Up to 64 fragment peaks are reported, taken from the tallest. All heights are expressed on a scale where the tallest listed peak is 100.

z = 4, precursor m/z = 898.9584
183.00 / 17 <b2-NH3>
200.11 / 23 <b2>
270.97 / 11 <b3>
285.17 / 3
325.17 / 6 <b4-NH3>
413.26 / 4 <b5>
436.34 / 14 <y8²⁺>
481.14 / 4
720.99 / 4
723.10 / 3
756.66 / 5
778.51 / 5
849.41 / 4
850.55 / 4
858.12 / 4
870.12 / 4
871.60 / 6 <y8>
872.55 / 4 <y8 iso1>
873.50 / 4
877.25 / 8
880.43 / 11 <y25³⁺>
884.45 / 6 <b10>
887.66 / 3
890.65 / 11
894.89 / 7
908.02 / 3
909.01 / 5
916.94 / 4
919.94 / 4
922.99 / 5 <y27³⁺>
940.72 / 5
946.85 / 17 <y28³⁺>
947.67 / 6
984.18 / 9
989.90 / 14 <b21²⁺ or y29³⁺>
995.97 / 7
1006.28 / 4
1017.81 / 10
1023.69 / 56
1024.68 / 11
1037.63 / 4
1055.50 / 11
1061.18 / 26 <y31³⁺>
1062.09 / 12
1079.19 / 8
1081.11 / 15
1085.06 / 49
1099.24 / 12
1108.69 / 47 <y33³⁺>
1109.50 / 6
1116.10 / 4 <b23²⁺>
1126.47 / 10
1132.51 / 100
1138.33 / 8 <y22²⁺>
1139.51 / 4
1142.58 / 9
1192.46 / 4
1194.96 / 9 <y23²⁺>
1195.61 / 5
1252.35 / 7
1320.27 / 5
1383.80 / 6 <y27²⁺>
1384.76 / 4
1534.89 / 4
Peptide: AQAAALTEAGAHILDIGGESTRPGHTPVPAAEEQAR
Probability correct: 90%
Molecular formula: C152H246N48O53; Calculated monoisotopic mass: 3591.8030 Da; Precursor error: +0.4 ppm; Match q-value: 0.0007; Observed mass: 3591.804 Da

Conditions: Species: Methylorubrum extorquens PA1. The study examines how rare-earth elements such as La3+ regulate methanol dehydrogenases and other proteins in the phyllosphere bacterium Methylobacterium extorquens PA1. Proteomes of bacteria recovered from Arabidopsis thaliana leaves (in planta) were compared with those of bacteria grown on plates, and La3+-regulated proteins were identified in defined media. Sample details: strain: PA1; material: bacterial cells. The peptides come from proteins digested with trypsin. Fragmentation: HCD; instrument: Orbitrap Fusion. Fragments were measured at unit resolution, so match them within 0.5 m/z.